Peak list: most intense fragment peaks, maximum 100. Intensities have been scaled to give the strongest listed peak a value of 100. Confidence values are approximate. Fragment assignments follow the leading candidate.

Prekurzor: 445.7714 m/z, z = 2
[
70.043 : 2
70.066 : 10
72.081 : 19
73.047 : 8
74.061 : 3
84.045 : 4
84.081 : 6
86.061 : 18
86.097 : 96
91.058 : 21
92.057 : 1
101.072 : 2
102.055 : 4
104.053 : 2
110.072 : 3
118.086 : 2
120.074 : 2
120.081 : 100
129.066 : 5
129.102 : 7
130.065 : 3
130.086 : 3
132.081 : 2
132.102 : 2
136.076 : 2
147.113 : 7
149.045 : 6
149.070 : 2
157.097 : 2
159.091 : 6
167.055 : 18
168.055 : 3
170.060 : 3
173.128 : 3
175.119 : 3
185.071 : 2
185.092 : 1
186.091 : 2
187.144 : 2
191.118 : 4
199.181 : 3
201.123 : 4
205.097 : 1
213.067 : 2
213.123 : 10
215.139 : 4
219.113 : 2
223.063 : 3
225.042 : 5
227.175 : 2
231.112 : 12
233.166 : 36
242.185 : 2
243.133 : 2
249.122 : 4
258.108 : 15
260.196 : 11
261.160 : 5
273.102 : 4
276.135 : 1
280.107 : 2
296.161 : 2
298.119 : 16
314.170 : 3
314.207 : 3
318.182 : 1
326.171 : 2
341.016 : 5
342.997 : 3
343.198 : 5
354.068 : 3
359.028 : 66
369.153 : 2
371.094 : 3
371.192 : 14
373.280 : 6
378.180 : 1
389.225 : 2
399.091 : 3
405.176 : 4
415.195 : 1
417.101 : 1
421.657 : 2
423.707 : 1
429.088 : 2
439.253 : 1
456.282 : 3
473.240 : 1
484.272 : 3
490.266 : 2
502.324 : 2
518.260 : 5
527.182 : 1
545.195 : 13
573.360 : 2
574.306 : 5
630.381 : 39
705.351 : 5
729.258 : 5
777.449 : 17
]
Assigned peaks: y1 147.11 | y2 260.20 | y3 373.28 | y4 502.32 | y5 573.36 | y6 630.38 | y7 777.45 | b2 261.16 | b3 318.18 | b5 518.26 | y1-H2O 129.10 | y1-NH3 130.09 | y2-H2O 242.19 | a2 233.17 | a5 490.27 | internal-GA-CO 101.07 | internal-GA 129.07 | internal-IL-CO 199.18 | internal-FG 205.10 | internal-EI-CO 215.14 | internal-IL 227.18 | internal-EI 243.13 | internal-GAE 258.11 | internal-FGA 276.14 | internal-AEI-H2O 296.16 | internal-AEI 314.17 | internal-GAEI 371.19 | internal-FGAE 405.18 | Imm-E-H2O 84.05 | Imm-K-NH3 84.08 | Imm-L/I 86.10 | Imm-E 102.06 | Imm-F 120.08
Call: LFGAEILK - high
Mods: none | Calculated monoisotopic mass: 889.5273 Da | Precursor mass error: +1.1 ppm | Matched intensity: 53% | Bond coverage: 7 of 7 | Source protein: Transaldolase (TALDO1, P37837) | Position in protein: 90-97 | Neutral mass: 889.528 Da | Cleavage: one end was not made by the enzyme

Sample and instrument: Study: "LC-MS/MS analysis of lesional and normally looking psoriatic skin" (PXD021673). This sample is of Homo sapiens origin. Recorded for this sample: material: healthy skin; clinical group: healthy volunteer. The protein sample was treated with trypsin for digestion. Fragmentation: HCD; instrument: Q Exactive.